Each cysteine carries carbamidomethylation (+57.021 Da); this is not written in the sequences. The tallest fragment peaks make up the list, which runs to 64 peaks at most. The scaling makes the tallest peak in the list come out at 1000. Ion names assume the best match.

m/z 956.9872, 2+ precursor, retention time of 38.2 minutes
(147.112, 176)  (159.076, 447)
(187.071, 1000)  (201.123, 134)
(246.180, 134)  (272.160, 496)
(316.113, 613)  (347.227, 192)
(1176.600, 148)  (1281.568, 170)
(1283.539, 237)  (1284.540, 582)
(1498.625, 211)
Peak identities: 147.112 [y1+ +K]; 246.180 [y2+ +V]; 347.227 [y3+ +T]; 1176.600 [y12+]; 159.076 [b2+ +SA]; 272.160 [b3+ +L]; 1281.568 [b14+]
Peptide: SALVGGDHAGSEAEVSVTVK (prob. 90%)
Modifications: none; Elemental formula: C80H133N23O31; Precursor error: +3.2 ppm; Backbone bonds with an ion: 7 of 19; From protein: Trigger factor (tig, A0AAD3X5Z6); Residues: 219-238; Observed mass: 1911.960 Da; Residues whose order the peaks leave open: S1-A2, V4-H8, A9-E14, V15-V17

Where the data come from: The sample comes from Microbacterium sp. Sample conditions: strain: HG3. Digestion was done with trypsin. The experiment used Q Exactive HF as its mass spectrometer.